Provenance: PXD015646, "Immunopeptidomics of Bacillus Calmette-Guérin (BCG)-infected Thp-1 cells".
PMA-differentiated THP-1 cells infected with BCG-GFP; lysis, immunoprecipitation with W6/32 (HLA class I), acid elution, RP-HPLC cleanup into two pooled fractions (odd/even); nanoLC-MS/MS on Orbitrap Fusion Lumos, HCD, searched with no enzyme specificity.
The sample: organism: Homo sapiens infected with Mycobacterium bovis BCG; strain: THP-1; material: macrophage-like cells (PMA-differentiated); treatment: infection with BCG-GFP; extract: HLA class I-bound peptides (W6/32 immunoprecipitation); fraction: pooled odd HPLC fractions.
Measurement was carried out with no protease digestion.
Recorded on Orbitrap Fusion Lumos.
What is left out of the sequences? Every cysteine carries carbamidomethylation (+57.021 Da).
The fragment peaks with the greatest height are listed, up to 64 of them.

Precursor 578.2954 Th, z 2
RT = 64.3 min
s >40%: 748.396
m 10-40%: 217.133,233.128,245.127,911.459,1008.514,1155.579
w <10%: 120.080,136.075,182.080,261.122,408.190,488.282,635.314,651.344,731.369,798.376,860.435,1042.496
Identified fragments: 488.282 y4+; 651.344 y5+ +Y; 748.396 y6+ +P; 911.459 y7+ +Y; 1008.514 y8+ +P; 245.127 b2+ +FP; 408.190 b3+ +Y; 731.369 y6-NH3+; 217.133 a2+; 1155.579 precursor+; 233.128 int PY-CO; 261.122 int PY; 120.080 Imm-F; 136.075 Imm-Y
Sequence: FPYPYAERL (confidence 99%)
PTMs: none
Chemical formula: C57H78N12O14
Observed mass: 1154.576 Da
Residues the ladder does not order: A6-L9